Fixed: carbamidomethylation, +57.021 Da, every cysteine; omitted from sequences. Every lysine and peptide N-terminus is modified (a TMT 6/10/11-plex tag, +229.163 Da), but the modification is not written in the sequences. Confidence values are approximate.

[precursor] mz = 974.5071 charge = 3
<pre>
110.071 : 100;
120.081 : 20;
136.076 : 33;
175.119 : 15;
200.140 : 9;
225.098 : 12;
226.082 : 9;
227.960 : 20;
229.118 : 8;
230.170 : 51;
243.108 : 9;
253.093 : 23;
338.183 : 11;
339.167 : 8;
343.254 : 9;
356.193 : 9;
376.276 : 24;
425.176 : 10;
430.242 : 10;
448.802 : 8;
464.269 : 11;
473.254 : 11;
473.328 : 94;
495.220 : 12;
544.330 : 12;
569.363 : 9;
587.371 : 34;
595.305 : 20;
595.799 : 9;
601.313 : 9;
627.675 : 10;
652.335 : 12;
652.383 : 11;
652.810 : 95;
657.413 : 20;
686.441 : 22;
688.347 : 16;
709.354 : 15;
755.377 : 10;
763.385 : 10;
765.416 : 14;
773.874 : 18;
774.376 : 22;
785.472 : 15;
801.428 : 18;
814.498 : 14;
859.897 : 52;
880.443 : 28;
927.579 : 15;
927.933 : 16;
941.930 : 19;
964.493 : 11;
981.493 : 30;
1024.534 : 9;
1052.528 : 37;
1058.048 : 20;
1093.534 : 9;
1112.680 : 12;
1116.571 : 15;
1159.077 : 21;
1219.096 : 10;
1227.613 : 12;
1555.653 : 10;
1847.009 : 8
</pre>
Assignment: AYMGIDTAHDLEGDYILQVNPK - 99%
Monoisotopic mass: 2920.5046 Da; Mass error: -1.8 ppm; Matched intensity: 66%; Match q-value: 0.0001; Species: Drosophila melanogaster; Precursor neutral mass: 2920.499 Da
Fragment ions: {"y1": 376.276, "y2": 473.328, "y3": 587.371, "y4": 686.441, "y5": 814.498, "y6": 927.579, "b2": 464.269, "b3": 595.305, "b4": 652.335, "b5": 765.416, "b6": 880.443, "b7": 981.493, "b8": 1052.528, "b10++": 652.810, "b11++": 709.354, "b12++": 773.874, "b14++": 859.897, "y3-H2O": 569.363, "b19-H2O++": 1159.077, "a8": 1024.534, "internal HD-CO": 225.098, "internal ID": 229.118, "internal HD": 253.093, "internal DTAH": 425.176, "internal HDLE": 495.220, "imm. H": 110.071, "imm. Y": 136.076, "whole tag": 230.170, "b12++ iso1": 774.376}

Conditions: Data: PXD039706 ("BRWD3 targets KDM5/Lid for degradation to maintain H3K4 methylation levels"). Taxonomy: Drosophila melanogaster. The study asks how the Cul4-DDB1 substrate receptor BRWD3 controls H3K4 methylation in Drosophila. Anti-HA immunoprecipitates from embryos expressing BRWD3-HA and from Oregon-R control embryos (three biological replicates each) were TMT-labelled, pooled and analysed together to find BRWD3 interactors. Sample details: material: embryos; time: 18-24 h after egg laying; extract: anti-HA immunoprecipitation; mixed conditions: BRWD3-HA IP and Oregon-R control IP, 3 replicates each. Peptides were generated by digestion with trypsin. Instrument and fragmentation method: Orbitrap Fusion, HCD.